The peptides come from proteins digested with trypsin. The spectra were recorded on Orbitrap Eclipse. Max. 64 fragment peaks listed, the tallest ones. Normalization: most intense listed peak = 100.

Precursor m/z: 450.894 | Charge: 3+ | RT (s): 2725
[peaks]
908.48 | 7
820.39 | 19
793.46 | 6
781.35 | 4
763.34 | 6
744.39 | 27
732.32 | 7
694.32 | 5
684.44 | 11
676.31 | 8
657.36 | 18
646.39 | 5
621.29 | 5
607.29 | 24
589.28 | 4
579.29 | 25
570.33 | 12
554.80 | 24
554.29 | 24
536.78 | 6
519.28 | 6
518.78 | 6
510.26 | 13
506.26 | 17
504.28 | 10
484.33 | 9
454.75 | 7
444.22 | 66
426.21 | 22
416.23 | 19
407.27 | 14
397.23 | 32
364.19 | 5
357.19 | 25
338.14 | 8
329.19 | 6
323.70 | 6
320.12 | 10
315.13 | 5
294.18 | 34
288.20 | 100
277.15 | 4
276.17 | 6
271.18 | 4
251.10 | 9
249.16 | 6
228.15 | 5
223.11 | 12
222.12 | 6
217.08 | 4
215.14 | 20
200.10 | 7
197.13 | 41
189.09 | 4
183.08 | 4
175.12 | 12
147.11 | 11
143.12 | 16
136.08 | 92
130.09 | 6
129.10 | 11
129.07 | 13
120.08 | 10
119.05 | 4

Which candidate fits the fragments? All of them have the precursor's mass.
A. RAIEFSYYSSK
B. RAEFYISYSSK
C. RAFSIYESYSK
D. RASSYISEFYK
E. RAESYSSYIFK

E

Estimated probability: 0.99
Ions assigned:
  120.08 immonium F
  129.10 y1-H2O
  130.09 y1-NH3
  136.08 immonium Y
  147.11 y1
  189.09 int. ES-CO
  217.08 int. ES
  223.11 int. SY-CO
  228.15 b2
  251.10 int. SY
  276.17 y2-H2O
  277.15 y2-NH3
  294.18 y2
  320.12 int. SYS-H2O
  329.19 a3
  338.14 int. SYS
  357.19 b3
  364.19 y6-NH3^2
  407.27 y3
  416.23 a4
  426.21 b4-H2O
  444.22 b4
  570.33 y4
  579.29 a5
  589.28 b5-H2O
  607.29 b5
  657.36 y5
  676.31 b6-H2O
  694.32 b6
  744.39 y6
  763.34 b7-H2O
  781.35 b7